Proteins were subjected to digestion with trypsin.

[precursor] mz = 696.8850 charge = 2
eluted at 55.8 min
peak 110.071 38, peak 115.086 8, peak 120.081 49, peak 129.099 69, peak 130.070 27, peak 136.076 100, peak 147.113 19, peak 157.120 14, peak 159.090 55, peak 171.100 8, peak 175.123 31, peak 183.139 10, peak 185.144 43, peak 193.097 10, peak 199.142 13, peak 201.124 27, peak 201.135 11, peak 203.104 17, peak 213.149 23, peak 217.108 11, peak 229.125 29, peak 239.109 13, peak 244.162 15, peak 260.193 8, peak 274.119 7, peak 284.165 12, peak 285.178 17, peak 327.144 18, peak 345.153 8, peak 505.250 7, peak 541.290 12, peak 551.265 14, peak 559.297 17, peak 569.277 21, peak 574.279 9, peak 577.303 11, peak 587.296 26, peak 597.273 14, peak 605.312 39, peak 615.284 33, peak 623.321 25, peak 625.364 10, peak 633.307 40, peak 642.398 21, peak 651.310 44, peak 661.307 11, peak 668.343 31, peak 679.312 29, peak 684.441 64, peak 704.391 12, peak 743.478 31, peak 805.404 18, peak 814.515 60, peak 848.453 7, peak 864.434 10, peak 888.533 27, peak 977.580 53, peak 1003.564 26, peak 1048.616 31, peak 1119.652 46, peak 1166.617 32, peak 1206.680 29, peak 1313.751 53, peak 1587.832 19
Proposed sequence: WSAAYATGLLLAR
Estimated probability: 50%
Other candidates: WSAAYATGLLIAR (prob. 50%)
The sequence fits with Ile and with Leu.
Observed mass: 1391.755 Da
Assignments (top candidate): 743.478 is y7, 814.515 is y8, 977.580 is y9, 1048.616 is y10, 1119.652 is y11, 1206.680 is y12, 274.119 is b2, 345.153 is b3, 327.144 is b3-H2O, 136.076 is Y immonium, 159.090 is W immonium